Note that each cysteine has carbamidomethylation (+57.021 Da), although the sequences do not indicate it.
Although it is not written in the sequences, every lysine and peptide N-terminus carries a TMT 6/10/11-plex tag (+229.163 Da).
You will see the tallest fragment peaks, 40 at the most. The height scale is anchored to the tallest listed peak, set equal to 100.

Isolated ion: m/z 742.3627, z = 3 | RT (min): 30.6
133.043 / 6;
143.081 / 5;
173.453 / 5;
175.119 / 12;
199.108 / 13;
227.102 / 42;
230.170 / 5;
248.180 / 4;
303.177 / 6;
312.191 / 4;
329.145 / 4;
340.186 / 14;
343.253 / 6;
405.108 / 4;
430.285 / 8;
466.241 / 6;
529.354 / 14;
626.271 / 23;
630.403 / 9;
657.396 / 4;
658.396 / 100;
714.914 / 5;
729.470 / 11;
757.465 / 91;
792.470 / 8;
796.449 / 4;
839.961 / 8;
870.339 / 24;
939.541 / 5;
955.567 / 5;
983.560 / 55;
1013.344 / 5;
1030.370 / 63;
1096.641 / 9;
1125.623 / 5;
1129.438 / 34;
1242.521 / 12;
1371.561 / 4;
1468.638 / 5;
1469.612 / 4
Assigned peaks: 175.119 y1 +R, 303.177 y2 +Q, 466.241 y3 +Y, 626.271 y4 +C, 870.339 y6 +ED, 1030.370 y7 +C, 1129.438 y8 +V, 1242.521 y9 +I, 1371.561 y10 +E, 343.253 b1 +L, 430.285 b2 +S, 529.354 b3 +V, 658.396 b4 +E, 757.465 b5 +V, 983.560 b7 +PE, 1096.641 b8 +I, 1013.344 y7-NH3, 630.403 a4, 729.470 a5, 955.567 a7, 199.108 internal-PE-CO, 227.102 internal-PE, 340.186 internal-PEI, 405.108 internal-CED, 133.043 C(cam) immonium, 230.170 intact tag
Suggested sequence: LSVEVPEIVCEDCYQR (prob. 99%)
Chemical formula: C92[13C]4H154N23[15N]O32S2
Mass error: -2.0 ppm
Intensity explained: 90%
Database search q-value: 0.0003
Organism: Arabidopsis thaliana
Neutral mass: 2224.066 Da
Residues the ladder does not order: E11-D12

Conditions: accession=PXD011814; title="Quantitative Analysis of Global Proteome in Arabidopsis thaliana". Sampled organism(s): Arabidopsis thaliana. Sample conditions: material: seedling. Digestion enzyme: trypsin. The peptide ions were fragmented by HCD; the mass spectrometer was Q Exactive.